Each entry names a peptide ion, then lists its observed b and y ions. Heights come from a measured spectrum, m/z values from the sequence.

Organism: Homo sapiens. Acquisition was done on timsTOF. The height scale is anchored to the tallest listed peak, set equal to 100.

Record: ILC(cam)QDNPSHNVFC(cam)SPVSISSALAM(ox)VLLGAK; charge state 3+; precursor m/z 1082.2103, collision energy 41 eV
275.17	58	y3
388.26	35	y4
501.34	65	y5
588.84	25	y12 2+
600.41	35	y6
818.48	31	y8
830.47	100	y17 2+
931.56	52	y9
978.44	52	b17 2+
1034.98	72	b18 2+
1078.50	75	b19 2+
1089.63	69	y11
1157.53	51	b21 2+
1176.67	25	y12
1249.59	59	b23 2+
1278.59	42	b11
1429.19	87	b26 2+
1429.71	58	y27 2+
1572.90	44	y16
1672.72	51	b14

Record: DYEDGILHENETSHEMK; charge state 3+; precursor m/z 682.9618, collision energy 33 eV
279.10	28	b2
544.25	31	y4
580.19	31	b5
621.26	43	y10 2+
631.29	39	y5
677.81	65	y11 2+
693.27	47	b6
732.33	25	y6
734.35	46	y12 2+
762.86	81	y13 2+
806.36	20	b7
820.37	100	y14 2+
820.84	38	b14 2+
884.89	41	y15 2+
885.37	27	b15 2+
1104.46	28	y9
1241.52	41	y10

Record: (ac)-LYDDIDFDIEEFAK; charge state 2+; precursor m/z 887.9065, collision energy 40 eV
218.15	55	y2
319.17	68	b2
365.22	46	y3
434.19	21	b3
494.26	91	y4
549.22	100	b4
623.30	73	y5
662.30	34	b5
736.39	36	y6
777.33	57	b6
851.41	75	y7
998.48	61	y8
1039.43	58	b8
1113.51	23	y9
1226.59	18	y10
1341.62	17	y11
1410.59	37	b11
1456.65	52	y12

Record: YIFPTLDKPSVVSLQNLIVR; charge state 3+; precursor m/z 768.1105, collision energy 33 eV
274.19	28	y2
277.15	44	b2
371.73	49	y6 2+
387.27	48	y3
424.22	50	b3
428.27	69	y7 2+
471.79	46	y8 2+
500.36	57	y4
521.28	24	b4
521.32	27	y9 2+
614.37	52	y11 2+
614.40	19	y5
622.32	20	b5
662.90	27	y12 2+
724.40	50	b13 2+
726.95	19	y13 2+
735.41	25	b6
742.46	35	y6
784.46	29	y14 2+
841.00	29	y15 2+
850.43	22	b7
855.54	21	y7
891.53	17	y16 2+
901.99	34	b16 2+
940.05	58	y17 2+
942.57	25	y8
1013.59	100	y18 2+
1015.07	30	b18 2+
1041.64	9	y9
1070.13	23	y19 2+
1140.71	12	y10
1261.68	10	b11
1324.79	9	y12

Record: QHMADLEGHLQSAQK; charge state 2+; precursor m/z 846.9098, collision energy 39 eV
266.12	80	b2
275.17	72	y2
397.17	100	b3
433.24	70	y4
561.30	31	y5
583.23	78	b5
674.38	39	y6
696.31	38	b6
811.44	70	y7
868.46	49	y8
882.38	79	b8
997.51	34	y9
1110.59	53	y10
1132.52	49	b10
1296.65	35	y12

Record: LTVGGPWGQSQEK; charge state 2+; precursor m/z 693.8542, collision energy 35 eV
215.14	58	b2
428.25	99	b5
491.25	45	y4
619.30	67	y5
676.33	72	y6
711.38	62	b7
862.41	88	y7
896.46	62	b9
959.46	100	y8
1016.48	58	y9
1073.50	71	y10
1172.57	23	y11
1273.62	20	y12

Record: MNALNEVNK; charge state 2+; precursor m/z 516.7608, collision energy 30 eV
246.09	30	b2
261.16	43	y2
317.13	27	b3
360.22	27	y3
430.21	33	b4
489.27	14	y4
544.25	14	b5
603.31	36	y5
716.39	21	y6
772.37	8	b7
787.43	100	y7
886.41	33	b8
901.47	6	y8

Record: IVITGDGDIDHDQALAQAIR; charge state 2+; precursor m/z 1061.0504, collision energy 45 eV
359.24	75	y3
487.30	41	y4
558.34	96	y5
671.42	79	y6
742.46	68	y7
771.39	95	b8
870.52	100	y8
884.47	58	b9
985.54	80	y9
1122.60	38	y10
1136.56	97	b11
1450.68	37	b14